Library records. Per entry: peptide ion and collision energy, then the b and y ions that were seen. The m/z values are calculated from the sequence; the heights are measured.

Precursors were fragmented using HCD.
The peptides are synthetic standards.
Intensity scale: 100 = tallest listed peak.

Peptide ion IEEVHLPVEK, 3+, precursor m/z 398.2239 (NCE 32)
147.113;100 y1
236.642;3 y4^2
243.134;47 b2
276.155;61 y2
304.656;17 b5^2
361.713;40 y6^2
372.177;17 b3
409.724;2 b7^2
411.248;22 y7^2
471.245;12 b4
472.277;84 y4
475.769;30 y8^2
540.290;43 y9^2
585.361;29 y5
608.304;41 b5
721.388;3 b6
722.420;21 y6
821.488;16 y7
950.531;2 y8

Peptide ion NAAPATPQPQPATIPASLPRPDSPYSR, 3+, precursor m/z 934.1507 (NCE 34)
175.119;32 y1
186.087;21 b2
257.124;17 b3
609.299;46 y5
721.873;12 y13^2
821.379;13 y7
912.984;100 y17^2
1025.539;61 y19^2
1138.095;51 y21^2
1140.093;9 b23^2
1272.664;14 y24^2
1274.649;10 y11
1442.739;8 y13

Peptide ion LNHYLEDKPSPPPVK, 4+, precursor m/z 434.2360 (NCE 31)
147.113;100 y1
228.134;3 b2
246.181;35 y2
264.632;3 b4^2
269.173;14 y5^2
312.689;4 y6^2
322.187;4 y9^3
343.234;39 y3
361.216;7 y7^2
365.193;13 b3
432.219;10 b11^3
440.287;31 y4
443.209;3 b7^2
457.250;10 y12^3
482.777;3 y9^2
528.257;9 b4
529.944;1 b14^3
537.340;26 y5
540.951;3 y14^3
547.298;1 y10^2
555.783;5 b9^2
599.299;22 b10^2
603.840;5 y11^2
624.372;3 y6
641.341;6 b5
647.825;7 b11^2
685.372;11 y12^2
721.424;21 y7
770.383;1 b6
794.412;5 b14^2
885.410;8 b7
964.546;2 y9

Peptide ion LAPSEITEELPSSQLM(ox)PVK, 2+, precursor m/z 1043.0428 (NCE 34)
147.113;36 y1
185.128;5 b2
246.181;6 y2
282.181;6 b3
343.234;100 y3
369.213;8 b4
712.388;7 b7
902.456;10 y16^2
1373.698;7 y12
1482.732;16 b14